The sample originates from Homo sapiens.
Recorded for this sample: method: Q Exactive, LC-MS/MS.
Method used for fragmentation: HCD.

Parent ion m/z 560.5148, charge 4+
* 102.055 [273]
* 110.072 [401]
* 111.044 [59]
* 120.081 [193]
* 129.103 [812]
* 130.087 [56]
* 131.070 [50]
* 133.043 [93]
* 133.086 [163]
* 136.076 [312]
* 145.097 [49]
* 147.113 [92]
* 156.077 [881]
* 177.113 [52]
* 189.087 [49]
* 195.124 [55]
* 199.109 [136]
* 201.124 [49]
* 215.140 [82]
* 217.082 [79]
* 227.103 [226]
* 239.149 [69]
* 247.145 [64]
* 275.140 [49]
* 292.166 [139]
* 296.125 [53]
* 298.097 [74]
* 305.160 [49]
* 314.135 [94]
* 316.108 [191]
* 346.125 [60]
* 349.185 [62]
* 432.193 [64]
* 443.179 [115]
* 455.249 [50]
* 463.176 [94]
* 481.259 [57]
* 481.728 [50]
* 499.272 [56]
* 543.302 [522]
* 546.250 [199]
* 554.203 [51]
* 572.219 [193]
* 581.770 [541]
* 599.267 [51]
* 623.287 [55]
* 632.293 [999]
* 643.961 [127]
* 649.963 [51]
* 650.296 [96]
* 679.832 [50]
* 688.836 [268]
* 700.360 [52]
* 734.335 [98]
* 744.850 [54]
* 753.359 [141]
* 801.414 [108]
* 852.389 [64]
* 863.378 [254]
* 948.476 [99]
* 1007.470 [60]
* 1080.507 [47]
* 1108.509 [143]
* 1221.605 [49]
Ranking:
1. YKPESEELTAERITEFC(cam)H (confidence 0.99)
Modified residues: carbamidomethylation on C17 | Calculated mass: 2238.0263 Da | Precursor mass error: +1.7 ppm | Explained intensity: 68% | From protein: Protein disulfide-isomerase (P4HB, P07237) | Residues: 327-344
Peak identities:
102.055 → immonium E
110.072 → immonium H
120.081 → immonium F
133.043 → immonium C(cam)
136.076 → immonium Y
156.077 → y1
189.087 → internal ES-CO
199.109 → internal PE-CO
215.140 → internal LT
217.082 → internal ES
227.103 → internal PE
275.140 → b2-NH3
292.166 → b2
296.125 → internal PES-H2O
298.097 → y2-H2O
314.135 → internal PES
316.108 → y2
346.125 → internal ESE
432.193 → b7²⁺
443.179 → internal PESE
463.176 → y3
481.728 → y7²⁺
546.250 → y8²⁺
572.219 → internal PESEE
581.770 → y9²⁺
623.287 → y10-H2O²⁺
632.293 → y10²⁺
649.963 → y16³⁺
650.296 → y16³⁺ 13C
679.832 → y11-H2O²⁺
688.836 → y11²⁺
734.335 → b6
744.850 → y12-NH3²⁺
753.359 → y12²⁺
852.389 → y14-H2O²⁺
863.378 → b7